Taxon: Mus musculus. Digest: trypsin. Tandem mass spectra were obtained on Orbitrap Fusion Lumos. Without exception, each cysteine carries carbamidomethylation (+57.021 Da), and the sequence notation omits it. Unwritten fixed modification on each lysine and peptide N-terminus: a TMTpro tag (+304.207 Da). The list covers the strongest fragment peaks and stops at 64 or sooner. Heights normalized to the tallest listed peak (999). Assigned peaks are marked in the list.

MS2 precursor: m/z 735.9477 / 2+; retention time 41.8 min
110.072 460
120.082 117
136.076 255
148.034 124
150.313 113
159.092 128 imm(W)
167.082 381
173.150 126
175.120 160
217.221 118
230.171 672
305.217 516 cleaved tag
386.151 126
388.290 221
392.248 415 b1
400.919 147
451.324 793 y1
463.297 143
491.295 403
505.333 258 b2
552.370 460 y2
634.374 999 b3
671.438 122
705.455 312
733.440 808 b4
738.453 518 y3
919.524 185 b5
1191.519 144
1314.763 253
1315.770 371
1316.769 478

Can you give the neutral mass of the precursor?
The neutral mass is 1469.881 Da, from (m/z − 1.00728) × 2.

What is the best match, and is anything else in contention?
SLEVWTK - 99%

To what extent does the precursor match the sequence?
The deviation from the calculated m/z of 735.9442 is +4.7 ppm.

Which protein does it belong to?
Regulator of nonsense transcripts 2 (Upf2, A2AT37), residues 956 to 962.

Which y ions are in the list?
y1, y2 and y3.